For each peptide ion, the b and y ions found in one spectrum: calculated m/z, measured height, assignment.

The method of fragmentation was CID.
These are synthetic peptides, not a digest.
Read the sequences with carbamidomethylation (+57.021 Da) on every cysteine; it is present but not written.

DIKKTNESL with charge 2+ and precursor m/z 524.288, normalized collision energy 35
219.1339,40[y2] 229.1183,40[b2] 410.2322,290[y7^2+] 415.2243,30[b7^2+] 458.7404,170[b8^2+]
462.2195,10[y4] 466.7742,999[y8^2+] 485.3082,20[b4] 563.2672,20[y5] 586.3559,20[b5]
691.3621,140[y6] 700.3988,10[b6] 819.4570,170[y7] 829.4414,60[b7]

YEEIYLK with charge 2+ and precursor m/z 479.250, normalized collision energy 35
147.1128,30[y1] 260.1969,50[y2] 293.1132,370[b2] 333.1971,10[y5^2+] 397.7184,20[y6^2+]
422.1558,90[b3] 423.2602,120[y3] 535.2399,30[b4] 536.3442,120[y4] 665.3868,999[y5]
698.3032,40[b5] 794.4294,160[y6] 811.3873,60[b6]

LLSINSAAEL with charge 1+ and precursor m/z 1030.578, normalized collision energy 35
314.2074,48[b3] 332.1816,59[y3] 427.2915,48[b4] 541.3344,155[b5] 604.2937,238[y6]
628.3665,36[b6] 699.4036,262[b7] 717.3777,131[y7] 770.4407,333[b8] 804.4098,321[y8]
899.4833,999[b9] 917.4938,59[y9]

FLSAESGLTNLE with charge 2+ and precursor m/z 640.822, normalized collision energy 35
261.1445,268[y2] 348.1918,93[b3] 375.1874,175[y3] 419.2289,51[b4] 476.2351,762[y4]
548.2715,752[b5] 589.3192,154[y5] 646.3406,10[y6] 692.3250,72[b7] 733.3727,885[y7]
805.4091,999[b8] 862.4153,134[y8] 906.4567,340[b9] 933.4524,113[y9] 1020.4844,505[y10]
1133.5685,628[y11]

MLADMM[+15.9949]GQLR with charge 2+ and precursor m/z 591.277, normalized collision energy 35
175.1190,40[y1] 245.1318,190[b2] 288.2030,150[y2] 316.1689,140[b3] 376.1831,40[y6^2+]
416.2616,100[y3] 431.1959,100[b4] 433.6966,30[y7^2+] 469.2151,300[y8^2+] 473.2831,360[y4]
525.7571,230[y9^2+] 562.2364,30[b5] 709.2718,130[b6] 751.3589,220[y6] 766.2932,180[b7]
866.3859,430[y7] 894.3518,90[b8] 937.4230,999[y8] 1007.4359,100[b9] 1050.5071,60[y9]

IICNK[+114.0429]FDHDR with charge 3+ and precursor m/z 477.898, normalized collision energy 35
175.1190,20[y1] 227.1754,90[b2] 372.1971,10[b5^2+] 387.2061,20[b3] 427.2048,20[y3]
445.7313,10[b6^2+] 466.2227,60[y6^2+] 523.2441,100[y7^2+] 542.2318,20[y4] 603.2595,999[y8^2+]
629.2877,10[b9^2+] 659.8015,310[y9^2+] 743.3868,10[b5]

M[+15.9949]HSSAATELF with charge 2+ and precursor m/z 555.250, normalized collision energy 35
166.0863,60[y1] 279.1703,120[y2] 408.2129,40[y3] 416.1687,270[b8^2+] 459.1656,210[b4]
472.7108,999[b9^2+] 509.2606,60[y4] 530.2028,20[b5] 580.2977,10[y5] 601.2399,100[b6]
702.2875,80[b7] 831.3301,539[b8] 944.4142,270[b9]

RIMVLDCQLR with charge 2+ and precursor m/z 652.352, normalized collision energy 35
401.2329,20[b3] 402.7053,10[y6^2+] 416.2616,10[y3] 444.7251,20[b7^2+] 452.2395,20[y7^2+]
500.3014,50[b4] 508.7544,60[b8^2+] 517.7597,20[y8^2+] 565.2964,30[b9^2+] 576.2922,999[y4]
613.3854,100[b5] 691.3192,40[y5] 728.4124,959[b6] 804.4033,30[y6] 888.4430,30[b7]
903.4717,30[y7] 1016.5016,140[b8] 1034.5122,70[y8] 1129.5857,100[b9] 1147.5962,130[y9]

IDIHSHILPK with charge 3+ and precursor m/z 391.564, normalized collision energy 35
147.1128,30[y1] 229.1183,180[b2] 235.6705,50[y4^2+] 244.1656,100[y2] 304.2000,10[y5^2+]
342.2024,20[b3] 347.7159,70[y6^2+] 352.1797,60[b6^2+] 357.2496,50[y3] 408.7218,30[b7^2+]
416.2454,150[y7^2+] 465.2638,40[b8^2+] 470.3337,50[y4] 472.7874,699[y8^2+] 479.2613,30[b4]
513.7902,30[b9^2+] 530.3009,999[y9^2+] 607.3926,30[y5] 694.4246,50[y6] 703.3522,30[b6]
816.4363,50[b7] 929.5203,10[b8]

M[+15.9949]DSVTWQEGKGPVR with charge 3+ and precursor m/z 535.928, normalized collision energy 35
175.1190,13[y1] 186.1237,26[y3^2+] 214.6344,13[y4^2+] 263.0696,234[b2] 307.1927,52[y6^2+]
350.1017,78[b3] 371.2401,65[y3] 428.2616,117[y4] 435.7432,130[y8^2+] 449.1701,52[b4]
528.7829,311[y9^2+] 579.3067,999[y10^2+] 613.3780,39[y6] 628.8409,519[y11^2+] 672.3569,882[y12^2+]
729.8704,246[y13^2+] 736.2971,13[b6] 742.4206,26[y7]

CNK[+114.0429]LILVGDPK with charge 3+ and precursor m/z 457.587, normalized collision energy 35
147.1128,10[y1] 244.1656,430[y2] 258.1448,40[y5^2+] 314.6869,170[y6^2+] 315.6550,70[b4^2+]
359.1925,20[y3] 371.2289,40[y7^2+] 372.1971,310[b5^2+] 416.2140,500[y4] 427.7709,10[y8^2+]
428.7391,410[b6^2+] 478.2733,549[b7^2+] 506.7841,40[b8^2+] 515.2824,410[y5] 517.2188,30[b3]
548.8398,20[y9^2+] 564.2975,739[b9^2+] 612.8239,20[b10^2+] 628.3665,999[y6] 630.3028,100[b4]
741.4505,30[y7] 743.3868,170[b5] 856.4709,60[b6]